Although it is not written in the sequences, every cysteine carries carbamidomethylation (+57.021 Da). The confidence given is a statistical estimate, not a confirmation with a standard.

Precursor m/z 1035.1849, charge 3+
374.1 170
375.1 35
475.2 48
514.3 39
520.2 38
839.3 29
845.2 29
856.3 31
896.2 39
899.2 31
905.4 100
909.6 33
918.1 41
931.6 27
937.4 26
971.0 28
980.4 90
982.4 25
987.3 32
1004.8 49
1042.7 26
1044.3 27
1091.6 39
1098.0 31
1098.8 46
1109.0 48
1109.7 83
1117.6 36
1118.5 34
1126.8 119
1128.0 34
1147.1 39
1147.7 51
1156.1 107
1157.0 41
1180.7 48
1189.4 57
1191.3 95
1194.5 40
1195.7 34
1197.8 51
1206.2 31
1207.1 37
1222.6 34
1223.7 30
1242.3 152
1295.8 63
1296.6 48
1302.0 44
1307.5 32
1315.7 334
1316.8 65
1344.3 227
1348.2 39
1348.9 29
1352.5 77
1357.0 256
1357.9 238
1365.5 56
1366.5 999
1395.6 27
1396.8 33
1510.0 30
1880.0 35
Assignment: (pyro)-QIECPLKGVTLLNSPRYNKDTAFTPEE
Assignment confidence: 0.90
Also possible: none close
Monoisotopic mass: 3102.5332 Da; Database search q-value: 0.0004; Source protein: NAD-dependent malic enzyme (mae2, P40375); Position in protein: 8-34; Protein's organism: Schizosaccharomyces pombe; Observed mass: 3102.533 Da
Fragment matches: 1357.0 (b24-H2O²⁺); 374.1 (y3); 1126.8 (y20²⁺); 1156.1 (b20²⁺); 980.4 (a9 or b26-H2O³⁺); 1109.7 (b10); 1295.8 (y23²⁺); 475.2 (y4); 514.3 (b4); 1091.6 (b10-H2O); 375.1 (y3+i); 1222.6 (b11); 1206.2 (b21²⁺); 1223.7 (b11+i)

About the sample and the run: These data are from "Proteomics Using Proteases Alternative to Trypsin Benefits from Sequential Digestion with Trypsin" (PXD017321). Sample: Schizosaccharomyces pombe OY26. The sample: strain: oy26; material: whole cell lysate; extract: in-gel digest with GluC. Cleavage enzyme: Glu-C. Spectra from LTQ Orbitrap Elite, fragmentation method CID. Low-resolution MS/MS; allow 0.5 m/z on fragment masses.